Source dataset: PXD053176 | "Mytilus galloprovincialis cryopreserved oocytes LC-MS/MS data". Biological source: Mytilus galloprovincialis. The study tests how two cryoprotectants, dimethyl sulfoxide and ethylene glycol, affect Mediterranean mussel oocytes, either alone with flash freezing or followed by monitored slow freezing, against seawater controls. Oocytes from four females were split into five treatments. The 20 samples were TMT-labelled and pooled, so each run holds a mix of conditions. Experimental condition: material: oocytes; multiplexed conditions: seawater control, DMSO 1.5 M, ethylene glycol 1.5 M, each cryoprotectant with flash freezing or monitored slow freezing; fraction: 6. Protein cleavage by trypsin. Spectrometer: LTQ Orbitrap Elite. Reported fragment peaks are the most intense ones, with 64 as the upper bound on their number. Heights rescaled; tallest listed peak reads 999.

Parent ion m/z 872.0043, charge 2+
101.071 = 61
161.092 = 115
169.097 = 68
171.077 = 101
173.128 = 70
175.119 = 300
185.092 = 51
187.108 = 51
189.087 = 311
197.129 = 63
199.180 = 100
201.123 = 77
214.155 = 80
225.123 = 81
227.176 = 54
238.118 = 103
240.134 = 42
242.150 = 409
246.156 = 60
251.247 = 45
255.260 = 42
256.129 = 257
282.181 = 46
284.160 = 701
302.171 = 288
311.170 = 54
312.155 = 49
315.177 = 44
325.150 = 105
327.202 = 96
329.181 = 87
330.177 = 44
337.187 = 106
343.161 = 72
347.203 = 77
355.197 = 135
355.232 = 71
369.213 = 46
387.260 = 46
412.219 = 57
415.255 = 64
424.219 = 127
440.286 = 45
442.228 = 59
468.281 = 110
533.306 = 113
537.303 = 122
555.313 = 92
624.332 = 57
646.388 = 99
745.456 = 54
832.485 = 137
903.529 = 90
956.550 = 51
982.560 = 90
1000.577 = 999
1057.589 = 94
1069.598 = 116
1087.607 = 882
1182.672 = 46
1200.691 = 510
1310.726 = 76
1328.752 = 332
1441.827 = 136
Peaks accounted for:
y1 +R	175.12
y2 +A	246.16
y3 +T	347.20
y5 +SV	533.31
y6 +L	646.39
y7 +V	745.46
y8 +S	832.49
y9 +A	903.53
y10 +P	1000.58
y11 +S	1087.61
y12 +L	1200.69
y13 +Q	1328.75
y14 +I	1441.83
b2 +TS	189.09
b3 +I	302.17
b4 +I	415.26
y3-NH3	330.18
y10-H2O	982.56
y11-H2O	1069.60
b2-H2O	171.08
b3-H2O	284.16
a2	161.09
a4	387.26
int(PA)	169.10
int(SI-CO)	173.13
int(SP)	185.09
int(SV)	187.11
int(II-CO)	199.18
int(SI)	201.12
int(IQ-CO)	214.16
int(II)	227.18
int(SPA-H2O)	238.12
int(IQ)	242.15
int(SPA)	256.13
int(QLS-H2O)	311.17
int(QLS)	329.18
int(SPAS)	343.16
int(PASV)	355.20
int(IIQ)	355.23
int(LSPA)	369.21
int(PASVL)	468.28
int(PASVLS)	555.31
Q immonium	101.07
Call: TSIIQLSPASVLSVTAR (confidence 99%)
Modified residues: none
Theoretical neutral mass: 1741.9938 Da
Matched intensity: 84%
Cleavages seen: 14 of 16
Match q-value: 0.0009
From protein: Obscurin-RhoGEF (MGAL_10B050380, A0A8B6D3Z8)
Residues the ladder does not order: T1-S2, S13-V14